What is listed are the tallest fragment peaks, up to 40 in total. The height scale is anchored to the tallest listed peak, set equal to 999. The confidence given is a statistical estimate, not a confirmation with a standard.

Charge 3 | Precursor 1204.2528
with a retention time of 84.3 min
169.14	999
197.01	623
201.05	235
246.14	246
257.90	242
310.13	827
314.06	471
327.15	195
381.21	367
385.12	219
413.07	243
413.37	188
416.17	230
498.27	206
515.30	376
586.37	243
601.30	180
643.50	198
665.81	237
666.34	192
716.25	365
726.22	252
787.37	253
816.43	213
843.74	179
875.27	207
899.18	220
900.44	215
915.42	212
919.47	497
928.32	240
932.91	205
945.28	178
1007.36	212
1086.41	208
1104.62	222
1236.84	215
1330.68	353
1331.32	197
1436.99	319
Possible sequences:
  C(cam)GLVPVLAENYENEGTGC(cam)TDTPEK(cam)GYLAVAVVK, very low, 30%
  C(cam)GLVPVLAENYENEGTGC(cam)TDTPE(cam)KGYLAVAVVK, very low, 10%
  something else, low, 60%
Precursor neutral mass: 3609.737 Da
Fragment annotation for the first candidate: [(919.47, "y9"), (515.30, "y5"), (716.25, "y13++"), (1330.68, "y12"), (1436.99, "y26++"), (246.14, "y2"), (586.37, "y6"), (665.81, "y12++"), (416.17, "y4"), (1104.62, "y10"), (498.27, "y5-NH3"), (932.91, "y17++"), (327.15, "y3-H2O")]

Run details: The digest was prepared with trypsin. Fragmented using HCD. Fragments were measured at unit resolution, so match them within 0.5 m/z.